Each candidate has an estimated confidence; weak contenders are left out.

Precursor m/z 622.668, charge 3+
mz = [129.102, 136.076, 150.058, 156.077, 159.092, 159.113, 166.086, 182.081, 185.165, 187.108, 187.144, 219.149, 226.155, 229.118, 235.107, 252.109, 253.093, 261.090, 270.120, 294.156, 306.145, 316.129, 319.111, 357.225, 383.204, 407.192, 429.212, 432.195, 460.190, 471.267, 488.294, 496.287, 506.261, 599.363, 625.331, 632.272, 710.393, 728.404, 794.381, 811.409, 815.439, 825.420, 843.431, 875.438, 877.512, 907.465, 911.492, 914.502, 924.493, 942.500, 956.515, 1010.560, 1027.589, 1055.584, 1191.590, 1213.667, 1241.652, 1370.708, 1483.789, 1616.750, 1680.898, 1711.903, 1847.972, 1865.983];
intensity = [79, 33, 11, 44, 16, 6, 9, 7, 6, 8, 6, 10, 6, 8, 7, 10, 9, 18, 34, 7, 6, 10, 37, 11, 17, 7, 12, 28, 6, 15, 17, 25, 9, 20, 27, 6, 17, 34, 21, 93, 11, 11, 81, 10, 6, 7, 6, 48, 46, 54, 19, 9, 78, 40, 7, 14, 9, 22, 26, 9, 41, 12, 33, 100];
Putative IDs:
* RTVGGKEDVIWELLNH (confidence 99%)
Mods: none
Chemical formula: C83H132N24O25
Calculated monoisotopic mass: 1864.9795 Da
Intensity explained: 66%
Organism: Bos taurus
Observed mass: 1864.982 Da
Order taken from the database: R1-V3
Marked peaks: 156.077 y1, 159.092 imm W, 252.109 y2-H2O, 253.093 y2-NH3, 270.120 y2, 316.129 int. WE, 357.225 b3, 383.204 y3, 429.212 int. IWE, 471.267 b5, 496.287 y4, 599.363 b6, 625.331 y5, 710.393 b7-H2O, 728.404 b7, 794.381 y6-NH3, 811.409 y6, 815.439 a8, 825.420 b8-H2O, 843.431 b8, 907.465 y7-NH3, 914.502 a9, 924.493 y7, 942.500 b9, 1027.589 a10, 1055.584 b10, 1213.667 a11, 1241.652 b11, 1370.708 b12, 1483.789 b13, 1865.983 prec

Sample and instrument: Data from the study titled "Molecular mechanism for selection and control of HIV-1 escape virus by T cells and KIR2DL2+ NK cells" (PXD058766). Species in the dataset: Homo sapiens and Human immunodeficiency virus 1. Sample details: strain: CD4.221-C*12:02; material: B lymphoblastoid cells; treatment: HIV-1 NL4-3 PolV472A infection; genotype: virus Pol V472A mutant; time: 3 days post infection; extract: HLA class I peptides (W6/32 immunoprecipitation); fraction: even fraction pool. A protease was not used on the sample before the peptides were measured. Measured on Q Exactive HF.